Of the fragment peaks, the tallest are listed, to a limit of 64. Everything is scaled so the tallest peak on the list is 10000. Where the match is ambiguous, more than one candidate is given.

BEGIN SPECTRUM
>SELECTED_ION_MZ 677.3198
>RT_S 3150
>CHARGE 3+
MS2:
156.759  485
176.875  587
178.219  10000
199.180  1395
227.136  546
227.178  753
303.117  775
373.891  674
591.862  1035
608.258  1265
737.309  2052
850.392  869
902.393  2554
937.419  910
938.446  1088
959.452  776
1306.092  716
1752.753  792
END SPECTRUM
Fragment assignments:
y(4)	608.258
y(5)	737.309
y(6)	850.392
y(7)	937.419
y(13)++	902.393
b(2)	227.178
a(2)	199.180
Best match: LLK[GG]NHDEESLEC[Carbamidomethyl]LC[Carbamidomethyl]R
Probability correct: 90%
Modified residues: a diglycine remnant of ubiquitin on K3, carbamidomethylation on C12 and carbamidomethylation on C14 | Formula: C82H136N26O30S2 | Monoisotopic mass: 2028.9357 Da | Mass error: +0.9 ppm | Bond coverage: 5 of 14 | Observed mass: 2028.938 Da

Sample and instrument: The sample was obtained from Homo sapiens. Sample details: strain: HEK293T; material: cells; genotype: mysterin wild type overexpression; extract: K-ε-GG ubiquitin remnant peptide enrichment. The proteins had been digested by trypsin. Mass spectrometer Orbitrap Fusion Lumos, fragmentation HCD.